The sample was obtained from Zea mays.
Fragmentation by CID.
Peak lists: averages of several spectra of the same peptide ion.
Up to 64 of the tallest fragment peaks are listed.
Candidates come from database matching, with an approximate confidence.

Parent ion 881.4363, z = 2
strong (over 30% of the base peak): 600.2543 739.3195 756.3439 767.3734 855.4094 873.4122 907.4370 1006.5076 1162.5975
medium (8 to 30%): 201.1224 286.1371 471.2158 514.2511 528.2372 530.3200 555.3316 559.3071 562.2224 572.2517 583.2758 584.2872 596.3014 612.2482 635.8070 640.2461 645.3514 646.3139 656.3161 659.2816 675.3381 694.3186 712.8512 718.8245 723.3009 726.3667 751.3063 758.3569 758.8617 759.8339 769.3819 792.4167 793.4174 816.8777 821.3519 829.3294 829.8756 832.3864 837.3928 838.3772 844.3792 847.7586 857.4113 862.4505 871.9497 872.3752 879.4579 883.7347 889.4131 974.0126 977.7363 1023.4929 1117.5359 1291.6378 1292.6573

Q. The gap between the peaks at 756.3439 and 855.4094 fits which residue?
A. The step is 99.0655; valine (V) has residue mass 99.0684 and matches it.

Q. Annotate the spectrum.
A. y4 = 530.3200, y5 +D = 645.3514, y6 +F = 792.4167, y7 +N[Deamidated] = 907.4370, y8 +V = 1006.5076, y10 +GV = 1162.5975, y11 +E = 1291.6378, y11 2+ = 646.3139, y13 2+ +NQ = 767.3734, b4 = 471.2158, b5 +E = 600.2543, b7 +GV = 756.3439, b8 +V = 855.4094, y13-H2O 2+ = 758.3569, y13-NH3 2+ = 758.8617, b6-NH3 = 640.2461, b7-NH3 = 739.3195, b8-H2O = 837.3928, b8-NH3 = 838.3772, a2 = 201.1224, int. EGV = 286.1371, y6 isotope = 793.4174, y11 isotope = 1292.6573

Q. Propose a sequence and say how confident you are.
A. VENQEGVVN[Deamidated]FDEILR (prob. 0.99)